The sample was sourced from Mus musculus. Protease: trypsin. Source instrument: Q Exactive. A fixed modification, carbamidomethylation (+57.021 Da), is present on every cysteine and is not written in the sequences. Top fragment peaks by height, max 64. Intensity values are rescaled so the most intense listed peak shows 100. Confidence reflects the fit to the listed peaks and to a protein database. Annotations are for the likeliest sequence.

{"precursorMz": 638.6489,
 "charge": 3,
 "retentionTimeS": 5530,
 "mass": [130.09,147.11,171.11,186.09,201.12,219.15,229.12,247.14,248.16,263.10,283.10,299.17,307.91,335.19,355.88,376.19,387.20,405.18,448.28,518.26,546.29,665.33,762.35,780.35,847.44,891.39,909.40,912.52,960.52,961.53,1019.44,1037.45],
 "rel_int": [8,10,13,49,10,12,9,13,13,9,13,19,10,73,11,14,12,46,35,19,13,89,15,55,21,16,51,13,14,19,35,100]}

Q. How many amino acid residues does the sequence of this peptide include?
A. Peptide length = 18 residues.

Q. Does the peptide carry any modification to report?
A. Negative.

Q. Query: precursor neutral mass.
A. 1912.925 Da, found by subtracting 1.00728 from the m/z and multiplying the difference by 3.

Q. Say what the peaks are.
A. 147.11 -> y1+, 248.16 -> y2+, 335.19 -> y3+, 448.28 -> y4+, 780.35 -> y7+, 909.40 -> y8+, 1037.45 -> y10+, 405.18 -> b4+, 518.26 -> b5+, 665.33 -> b6+, 130.09 -> y1-NH3+, 762.35 -> y7-H2O+, 891.39 -> y8-H2O+, 1019.44 -> y10-H2O+, 171.11 -> internal LG, 201.12 -> internal IS, 219.15 -> internal FV-CO, 229.12 -> internal DI, 247.14 -> internal FV, 263.10 -> internal FD, 376.19 -> internal FDI

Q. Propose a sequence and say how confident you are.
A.
* AAFDIFVLGAEDGCISTK (99%)